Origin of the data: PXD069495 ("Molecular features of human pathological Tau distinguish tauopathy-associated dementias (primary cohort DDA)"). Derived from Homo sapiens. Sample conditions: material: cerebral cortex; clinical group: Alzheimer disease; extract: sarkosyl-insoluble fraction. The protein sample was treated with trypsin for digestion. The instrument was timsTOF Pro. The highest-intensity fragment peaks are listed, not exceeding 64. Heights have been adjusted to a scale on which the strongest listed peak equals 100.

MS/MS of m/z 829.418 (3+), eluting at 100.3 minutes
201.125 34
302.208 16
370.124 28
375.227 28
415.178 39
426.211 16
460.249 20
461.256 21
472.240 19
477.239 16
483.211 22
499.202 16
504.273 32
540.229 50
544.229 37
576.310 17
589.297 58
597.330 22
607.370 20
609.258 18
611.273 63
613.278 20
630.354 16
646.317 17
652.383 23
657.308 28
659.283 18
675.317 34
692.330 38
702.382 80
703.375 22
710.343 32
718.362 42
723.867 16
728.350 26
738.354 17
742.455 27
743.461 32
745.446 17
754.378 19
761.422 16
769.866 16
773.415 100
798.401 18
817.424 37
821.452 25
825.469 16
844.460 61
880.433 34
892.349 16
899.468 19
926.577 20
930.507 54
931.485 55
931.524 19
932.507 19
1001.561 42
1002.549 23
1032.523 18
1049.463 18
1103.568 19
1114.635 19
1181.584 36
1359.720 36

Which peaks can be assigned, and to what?
y4: 460.249
y5: 589.297
y6: 702.382
y7: 773.415
y8: 844.460
y9: 931.485
y10: 1032.523
y11: 1103.568
b3: 370.124
b4: 483.211
b5: 540.229
b6: 611.273
b7: 710.343
b11: 1181.584
b13^2: 692.330
y17-NH3^2: 880.433
b15-NH3^2: 769.866
VDKE internal: 472.240

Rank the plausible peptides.
[-17.0265]-QEELGAVVDKEMAATSAAIEDAVR (very high, 99%)

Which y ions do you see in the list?
y4, y5, y6, y7, y8, y9, y10 and y11.